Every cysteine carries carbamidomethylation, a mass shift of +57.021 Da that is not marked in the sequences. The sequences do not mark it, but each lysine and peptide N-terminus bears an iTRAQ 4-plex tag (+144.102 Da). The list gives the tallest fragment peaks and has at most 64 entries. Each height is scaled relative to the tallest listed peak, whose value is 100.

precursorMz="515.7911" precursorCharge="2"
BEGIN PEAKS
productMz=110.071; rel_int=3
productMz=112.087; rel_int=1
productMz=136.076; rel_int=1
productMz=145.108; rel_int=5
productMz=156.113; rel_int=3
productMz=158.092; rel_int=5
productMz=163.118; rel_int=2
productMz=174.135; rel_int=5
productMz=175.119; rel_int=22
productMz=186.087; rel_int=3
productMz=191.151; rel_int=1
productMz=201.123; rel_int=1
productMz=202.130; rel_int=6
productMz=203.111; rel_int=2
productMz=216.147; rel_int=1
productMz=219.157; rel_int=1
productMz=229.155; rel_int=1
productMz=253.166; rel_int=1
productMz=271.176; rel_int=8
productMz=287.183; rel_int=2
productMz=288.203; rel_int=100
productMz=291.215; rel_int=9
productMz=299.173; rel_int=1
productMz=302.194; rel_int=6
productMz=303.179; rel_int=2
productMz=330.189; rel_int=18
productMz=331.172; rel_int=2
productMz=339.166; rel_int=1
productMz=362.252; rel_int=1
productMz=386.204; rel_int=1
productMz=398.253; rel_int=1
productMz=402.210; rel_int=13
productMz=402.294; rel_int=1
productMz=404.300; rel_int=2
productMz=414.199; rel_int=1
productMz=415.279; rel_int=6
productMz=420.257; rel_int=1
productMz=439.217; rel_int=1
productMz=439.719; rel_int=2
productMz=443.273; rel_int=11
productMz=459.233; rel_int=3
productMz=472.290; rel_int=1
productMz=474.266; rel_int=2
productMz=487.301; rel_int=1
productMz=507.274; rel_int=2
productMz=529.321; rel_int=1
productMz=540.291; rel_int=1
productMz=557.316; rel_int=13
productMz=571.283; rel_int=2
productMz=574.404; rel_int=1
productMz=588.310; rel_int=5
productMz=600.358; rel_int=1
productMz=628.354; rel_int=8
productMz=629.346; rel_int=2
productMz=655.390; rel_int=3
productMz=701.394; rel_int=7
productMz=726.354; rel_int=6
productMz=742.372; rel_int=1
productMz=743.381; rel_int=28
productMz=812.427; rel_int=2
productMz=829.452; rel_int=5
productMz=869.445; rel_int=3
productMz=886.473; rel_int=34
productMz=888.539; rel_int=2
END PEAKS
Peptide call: AVGANADIR
Assignment confidence: 45%
Not ruled out: AVGNAADIR (30%)
Two adjacent residues could be the other way round.
Observed mass: 1029.568 Da
Interpreted peaks, taking the likeliest candidate:
112.087	imm R-NH3
145.108	intact tag
158.092	y1-NH3
175.119	y1
186.087	int AN
216.147	b1
271.176	y2-NH3
288.203	y2
386.204	y3-NH3
414.199	int NADI
415.279	a4
443.273	b4
474.266	y4
507.274	precursor-NH3++
529.321	a5
540.291	b5-NH3
557.316	b5
571.283	y5-NH3
588.310	y5
600.358	a6
628.354	b6
726.354	b7-NH3
743.381	b7

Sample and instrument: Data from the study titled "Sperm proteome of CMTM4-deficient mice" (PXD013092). Sample species: Mus musculus. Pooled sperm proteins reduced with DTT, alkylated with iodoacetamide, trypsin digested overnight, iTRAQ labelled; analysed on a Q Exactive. Sample details: material: sperm; itraq mix: Cmtm4 knockout and wild type. Enzyme: trypsin. The instrument used was Q Exactive.